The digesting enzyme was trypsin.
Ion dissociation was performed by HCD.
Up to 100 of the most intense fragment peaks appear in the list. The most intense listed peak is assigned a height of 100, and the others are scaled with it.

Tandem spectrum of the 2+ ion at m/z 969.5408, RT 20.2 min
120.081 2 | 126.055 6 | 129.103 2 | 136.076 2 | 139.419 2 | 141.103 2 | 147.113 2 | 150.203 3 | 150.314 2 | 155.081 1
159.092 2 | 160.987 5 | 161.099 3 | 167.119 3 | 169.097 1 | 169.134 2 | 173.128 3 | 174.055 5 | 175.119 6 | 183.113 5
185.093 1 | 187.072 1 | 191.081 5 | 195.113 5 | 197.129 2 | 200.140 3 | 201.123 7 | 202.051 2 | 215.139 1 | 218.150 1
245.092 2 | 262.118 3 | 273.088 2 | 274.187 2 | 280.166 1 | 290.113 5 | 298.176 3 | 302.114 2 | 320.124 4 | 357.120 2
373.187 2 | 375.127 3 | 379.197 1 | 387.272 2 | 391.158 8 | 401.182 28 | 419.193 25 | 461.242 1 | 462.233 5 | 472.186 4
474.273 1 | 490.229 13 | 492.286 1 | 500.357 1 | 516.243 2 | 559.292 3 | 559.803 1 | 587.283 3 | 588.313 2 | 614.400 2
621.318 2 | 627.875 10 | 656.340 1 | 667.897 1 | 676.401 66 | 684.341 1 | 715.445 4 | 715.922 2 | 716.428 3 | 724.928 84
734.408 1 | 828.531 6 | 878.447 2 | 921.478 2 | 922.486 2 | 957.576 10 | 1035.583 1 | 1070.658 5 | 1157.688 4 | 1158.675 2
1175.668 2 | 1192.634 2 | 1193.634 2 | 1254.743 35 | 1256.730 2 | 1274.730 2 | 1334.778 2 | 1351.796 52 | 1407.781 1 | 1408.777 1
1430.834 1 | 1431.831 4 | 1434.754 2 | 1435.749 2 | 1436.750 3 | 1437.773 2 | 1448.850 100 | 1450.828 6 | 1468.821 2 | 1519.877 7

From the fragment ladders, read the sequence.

Converting the precursor at m/z 969.5408 (2+) to neutral mass gives 1937.067 Da.

Here is the y series, read from the C-terminus and starting from water plus a proton (19.018):
y1 175.119: +156.101 = R
y2 274.187: +99.068 = V
y3 387.272: +113.085 = L/I
y4 500.357: +113.085 = L/I
y5 614.400: +114.043 = N
y6 715.445: +101.045 = T
y7 828.531: +113.086 = L/I
y8 957.576: +129.045 = E
y9 1070.658: +113.082 = L/I
y10 1157.688: +87.030 = S
y11 1254.743: +97.055 = P
y12 1351.796: +97.053 = P
y13 1448.850: +97.054 = P
y14 1519.877: +71.027 = A
How far from the last y ion to MH+? 418.20 = a gap (residues unknown)

The b series goes from the N-terminus, and its starting value is a proton (1.007):
b2 201.123: +200.116 = tentatively L/I + S, or T + V, order unknown
b(n) 419.193: +218.070 = tentatively A + M(+15.99), or M + S, order unknown
b(n) 490.229: +71.036 = A
b(n) 587.283: +97.054 = P
b(n) 684.341: +97.058 = P

From these steps alone: <gap 200.116><gap 218.070>APPPSLELTNLLVR. Each L may be isoleucine.

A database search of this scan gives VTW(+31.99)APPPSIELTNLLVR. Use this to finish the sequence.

200.116 Da is VT, whose residues add up to 200.116.
218.070 Da is W(+31.99), whose residues add up to 218.069.
Its calculated mass is 1937.062 Da, and the precursor gives 1937.067.

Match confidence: high
Matched peaks: 141.10 internal-AP-CO, 159.09 imm W, 167.12 internal-PP-CO, 169.10 internal-AP, 173.13 a2, 175.12 y1, 183.11 b2-H2O, 185.09 internal-PS, 195.11 internal-PP, 197.13 internal-LT-H2O, 201.12 b2, 215.14 internal-LT, 262.12 internal-W(+31.99)A-CO, 274.19 y2, 280.17 internal-PSI-H2O, 290.11 internal-W(+31.99)A, 298.18 internal-PSI, 302.11 internal-TW(+31.99)-H2O, 320.12 internal-TW(+31.99), 379.20 internal-PPPS, 387.27 y3, 401.18 b3-H2O, 419.19 b3, 462.23 a4, 490.23 b4, 492.29 internal-PPPSI, 500.36 y4, 559.29 a5, 587.28 b5, 614.40 y5, 627.88 y11++, 656.34 a6, 676.40 y12++, 684.34 b6, 715.45 y6, 715.92 y13-H2O++, 716.43 y13-H2O++ isotope, 724.93 y13++, 828.53 y7, 957.58 y8, 1070.66 y9, 1157.69 y10, 1254.74 y11, 1334.78 y12-NH3, 1351.80 y12, 1430.83 y13-H2O, 1431.83 y13-NH3, 1448.85 y13, 1519.88 y14